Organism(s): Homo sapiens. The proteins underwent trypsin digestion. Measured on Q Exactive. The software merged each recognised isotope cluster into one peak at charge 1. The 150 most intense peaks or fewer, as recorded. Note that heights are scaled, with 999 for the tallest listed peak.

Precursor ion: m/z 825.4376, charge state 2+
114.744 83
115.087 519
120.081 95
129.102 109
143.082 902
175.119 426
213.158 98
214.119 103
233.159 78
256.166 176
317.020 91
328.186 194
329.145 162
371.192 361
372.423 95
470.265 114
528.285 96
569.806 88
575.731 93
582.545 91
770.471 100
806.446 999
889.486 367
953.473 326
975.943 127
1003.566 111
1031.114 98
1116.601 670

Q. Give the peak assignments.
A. 175.12 [y1], 806.45 [y7], 143.08 [b1], 256.17 [b2], 371.19 [b3], 470.27 [b4], 889.49 [y8-CH4SO], 115.09 [a1], 213.16 [int(VI)], 214.12 [int(VN)], 328.19 [int(LDV)], 329.15 [int(DVN)], 120.08 [imm(F)]

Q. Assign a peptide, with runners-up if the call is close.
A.
1. (+43.01)-VLDVNLM(+15.99)GTFNVIR (confidence 85%)

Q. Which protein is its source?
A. 3-hydroxyacyl-CoA dehydrogenase type-2 (HSD17B10, Q99714), residues 117 to 130.

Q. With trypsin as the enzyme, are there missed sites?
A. Missed cleavages: none.

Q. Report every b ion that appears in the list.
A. b1, b2, b3 and b4.